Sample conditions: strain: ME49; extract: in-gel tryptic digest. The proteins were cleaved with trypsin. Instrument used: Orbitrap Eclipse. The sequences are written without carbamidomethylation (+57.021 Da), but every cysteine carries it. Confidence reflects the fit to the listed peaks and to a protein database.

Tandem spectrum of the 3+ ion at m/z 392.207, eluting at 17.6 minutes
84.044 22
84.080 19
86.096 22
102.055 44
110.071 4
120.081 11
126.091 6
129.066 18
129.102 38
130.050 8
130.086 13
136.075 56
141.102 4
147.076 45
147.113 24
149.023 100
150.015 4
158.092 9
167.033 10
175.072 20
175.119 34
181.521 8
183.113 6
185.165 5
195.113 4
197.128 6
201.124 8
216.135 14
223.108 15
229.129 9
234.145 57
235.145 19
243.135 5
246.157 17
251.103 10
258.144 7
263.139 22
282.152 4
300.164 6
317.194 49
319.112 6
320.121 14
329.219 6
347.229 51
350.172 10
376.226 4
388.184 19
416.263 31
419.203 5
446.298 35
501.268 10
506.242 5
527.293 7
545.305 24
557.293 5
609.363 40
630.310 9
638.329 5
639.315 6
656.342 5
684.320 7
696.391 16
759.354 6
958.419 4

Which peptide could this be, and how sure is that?
1. SKGDLEEVAAR (confidence 0.99)

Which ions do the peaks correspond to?
175.119 = y1 +R, 246.157 = y2 +A, 317.194 = y3 +A, 416.263 = y4 +V, 545.305 = y5 +E, 216.135 = b2 +SK, 388.184 = b4 +GD, 501.268 = b5 +L, 630.310 = b6 +E, 759.354 = b7 +E, 158.092 = y1-NH3, 229.129 = y2-NH3, 300.164 = y3-NH3, 527.293 = y5-H2O, 656.342 = y6-H2O, 84.044 = E-H2O immonium, 84.080 = K-NH3 immonium, 86.096 = L/I immonium, 102.055 = E immonium

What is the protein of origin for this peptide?
protein-serine/threonine phosphatase (TGME49_270320, A0A125YZH2), residues 463 to 473.

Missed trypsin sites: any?
Missed cleavage count: 1; located after K2.

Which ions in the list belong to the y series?
y1, y2, y3, y4 and y5.

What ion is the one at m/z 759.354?
The peak at m/z 759.354 belongs to b7, i.e. the first 7 residues (SKGDLEE), charge 1+.